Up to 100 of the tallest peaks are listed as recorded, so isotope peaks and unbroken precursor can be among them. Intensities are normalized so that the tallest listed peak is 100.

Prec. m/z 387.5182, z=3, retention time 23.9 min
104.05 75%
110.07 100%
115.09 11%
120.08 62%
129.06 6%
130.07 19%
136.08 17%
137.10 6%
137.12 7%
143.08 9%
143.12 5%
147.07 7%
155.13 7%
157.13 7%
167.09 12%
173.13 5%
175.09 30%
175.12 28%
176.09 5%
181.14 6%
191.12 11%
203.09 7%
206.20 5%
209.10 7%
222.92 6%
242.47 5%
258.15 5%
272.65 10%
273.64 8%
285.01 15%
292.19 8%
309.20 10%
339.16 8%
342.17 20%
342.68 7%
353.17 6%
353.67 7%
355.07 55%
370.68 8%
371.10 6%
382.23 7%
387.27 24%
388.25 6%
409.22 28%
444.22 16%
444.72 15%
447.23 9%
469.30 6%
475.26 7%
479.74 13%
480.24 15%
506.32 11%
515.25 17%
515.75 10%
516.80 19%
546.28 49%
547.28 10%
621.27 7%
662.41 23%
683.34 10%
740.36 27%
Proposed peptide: MAAFGHHAYR
Reliability: 0.99
Chemical formula: C52H73N17O12S; Intensity explained: 62%; Taxon: Homo sapiens; Measured neutral mass: 1159.533 Da; Residues whose order the peaks leave open: A8-Y9
What each peak is: Imm-M (104.05), Imm-H (110.07), int. AA-28 (115.09), Imm-F (120.08), Imm-Y (136.08), int. AA (143.08), a2 (175.09), y1 (175.12), a2 isotope (176.09), b2 (203.09), int. HA (209.10), y4^2+ (273.64), y5^2+ (342.17), y5^2+ isotope (342.68), y6^2+ (370.68), y3 (409.22), y7^2+ (444.22), y7^2+ isotope (444.72), y8^2+ (479.74), y8^2+ isotope (480.24), y9^2+ (515.25), y9^2+ isotope (515.75), y4 (546.28), y4 isotope (547.28), y5 (683.34), y6 (740.36)

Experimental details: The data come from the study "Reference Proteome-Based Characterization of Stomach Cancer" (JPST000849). Taxon: Homo sapiens. Proteolysis was carried out with trypsin. The measurements used Q Exactive as the mass spectrometer and HCD for fragmentation.